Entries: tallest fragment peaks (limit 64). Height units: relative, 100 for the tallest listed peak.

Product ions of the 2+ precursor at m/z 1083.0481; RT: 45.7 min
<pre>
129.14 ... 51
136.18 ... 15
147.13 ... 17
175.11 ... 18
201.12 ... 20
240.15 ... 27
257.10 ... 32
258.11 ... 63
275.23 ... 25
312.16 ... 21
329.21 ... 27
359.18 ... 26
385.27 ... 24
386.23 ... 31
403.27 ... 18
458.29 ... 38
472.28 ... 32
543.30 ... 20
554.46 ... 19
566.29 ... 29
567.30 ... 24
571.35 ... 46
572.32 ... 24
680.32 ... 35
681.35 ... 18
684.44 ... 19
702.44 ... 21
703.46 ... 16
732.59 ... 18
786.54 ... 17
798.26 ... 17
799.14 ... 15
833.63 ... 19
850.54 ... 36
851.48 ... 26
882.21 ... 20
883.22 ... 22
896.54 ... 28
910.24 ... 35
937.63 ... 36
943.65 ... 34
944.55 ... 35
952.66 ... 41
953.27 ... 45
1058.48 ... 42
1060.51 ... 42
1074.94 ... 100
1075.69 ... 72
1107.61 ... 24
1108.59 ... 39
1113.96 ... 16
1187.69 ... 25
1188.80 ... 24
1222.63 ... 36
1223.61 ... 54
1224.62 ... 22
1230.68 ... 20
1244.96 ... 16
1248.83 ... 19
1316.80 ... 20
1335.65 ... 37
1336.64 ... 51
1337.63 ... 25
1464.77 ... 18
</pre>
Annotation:
147.13	y1
275.23	y2
403.27	y3
566.29	y4
680.32	y5
850.54	y7
1107.61	y9
1222.63	y10
1335.65	y11
732.59	y12(2+)
798.26	y13(2+)
201.12	b2
458.29	b4
571.35	b5
702.44	b6
943.65	b8
1058.48	b9
1187.69	b10
882.21	b15(2+)
129.14	y1-H2O
257.10	y2-H2O
385.27	y3-H2O
386.23	y3-NH3
312.16	b3-H2O
684.44	b6-H2O
543.30	a5
554.46	y9(2+) or b5-NH3
136.18	Imm-Y
681.35	y5 isotope
Proposed peptides:
  VTEQLMKLDEQGLNYQQK (confidence 0.99)
Theoretical neutral mass: 2164.0834 Da; Intensity explained: 41%; Backbone bonds with an ion: 14 of 17; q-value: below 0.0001; From protein: Signal-induced proliferation-associated 1-like protein 1 (Sipa1l1, Q8C0T5); Position in protein: 595-612; Taxon: Mus musculus; Measured neutral mass: 2164.082 Da

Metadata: This one is from Mus musculus. Experimental condition: strain: TX1072 female embryonic stem cell line or derived clone; material: embryonic stem cell nuclear extract; extract: anti-FLAG immunoprecipitation, on-bead digest. The proteins were cleaved with trypsin. Instrument = Orbitrap Fusion; fragmentation = HCD. Fragment tolerance: 0.5 m/z.